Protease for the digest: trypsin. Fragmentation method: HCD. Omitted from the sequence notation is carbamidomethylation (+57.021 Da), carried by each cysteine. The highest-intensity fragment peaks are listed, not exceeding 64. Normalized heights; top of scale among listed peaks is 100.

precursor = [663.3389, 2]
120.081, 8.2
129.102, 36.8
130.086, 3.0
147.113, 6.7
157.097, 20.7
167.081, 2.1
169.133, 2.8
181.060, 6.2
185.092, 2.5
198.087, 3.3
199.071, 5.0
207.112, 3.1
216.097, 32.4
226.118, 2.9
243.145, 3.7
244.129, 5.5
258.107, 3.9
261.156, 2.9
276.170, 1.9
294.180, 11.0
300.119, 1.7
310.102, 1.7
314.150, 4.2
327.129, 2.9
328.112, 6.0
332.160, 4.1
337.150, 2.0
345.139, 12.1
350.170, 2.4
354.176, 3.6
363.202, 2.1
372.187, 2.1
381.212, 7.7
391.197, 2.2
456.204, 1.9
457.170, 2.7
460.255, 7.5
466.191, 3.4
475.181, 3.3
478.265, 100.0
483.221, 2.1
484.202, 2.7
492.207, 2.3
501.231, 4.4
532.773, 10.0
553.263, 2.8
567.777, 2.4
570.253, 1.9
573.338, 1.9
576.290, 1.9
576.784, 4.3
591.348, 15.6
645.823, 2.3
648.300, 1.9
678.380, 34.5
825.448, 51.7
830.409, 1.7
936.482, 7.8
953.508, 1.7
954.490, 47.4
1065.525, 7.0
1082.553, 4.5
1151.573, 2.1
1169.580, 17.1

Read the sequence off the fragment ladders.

Neutral precursor mass: 1324.663 Da, from m/z 663.3389 at charge 2+.

We read the y series from the C-terminus, starting from water plus a proton (19.018):
y1 147.113: +128.095 = K
y2 294.180: +147.067 = F
y3 381.212: +87.032 = S
y4 478.265: +97.053 = P
y5 591.348: +113.083 = L/I
y6 678.380: +87.032 = S
y7 825.448: +147.068 = F
y8 954.490: +129.042 = tentatively E
y9 1082.553: +128.063 = Q
y10 1169.580: +87.027 = S
Gap from the last y ion to MH+: 156.09 = a gap, perhaps R, or G + V

b ladder, starting at 1.007 for a proton, read from the N-terminus:
b 157.097: +156.090 = a gap, perhaps R, or G + V
b 244.129: +87.032 = S
b 372.187: +128.058 = Q
b 501.231: +129.044 = tentatively E
b 648.300: +147.069 = F

Together the steps give [156.090]SQ[129.044]FSLPSFK, with each open stretch written as its mass. Leu and Ile weigh the same, so both are written L.

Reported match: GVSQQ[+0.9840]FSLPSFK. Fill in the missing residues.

- GV: calculated 156.090, observed 156.090
- Q[+0.9840]: calculated 129.043, observed 129.044
Its calculated mass is 1324.666 Da, and the precursor gives 1324.663.

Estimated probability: 0.99
Fragment assignments:
y1 +K 147.11
y2 +F 294.18
y3 +S 381.21
y4 +P 478.27
y5 +L 591.35
y6 +S 678.38
y7 +F 825.45
y8 +Q[+0.9840] 954.49
y9 +Q 1082.55
y10 +S 1169.58
b2 +GV 157.10
b3 +S 244.13
b4 +Q 372.19
b5 +Q[+0.9840] 501.23
b6 +F 648.30
y1-NH3 130.09
y2-H2O 276.17
y3-H2O 363.20
y4-H2O 460.26
y5-H2O 573.34
y8-H2O 936.48
y9-NH3 1065.53
y9-H2O 2+ 532.77
y10-H2O 1151.57
y10-H2O 2+ 576.29
y10-NH3 2+ 576.78
b3-H2O 226.12
b4-H2O 354.18
b5-H2O 483.22
b5-NH3 484.20
b8-H2O 830.41
a2 129.10
internal-PS-H2O 167.08
internal-PS 185.09
internal-SQ-H2O 198.09
internal-SQ 216.10
internal-QQ[+0.9840] 258.11
internal-PSF-H2O 314.15
internal-SQQ[+0.9840]-H2O 327.13
internal-PSF 332.16
internal-SQQ[+0.9840] 345.14
internal-SQQ[+0.9840]F 492.21
immonium F 120.08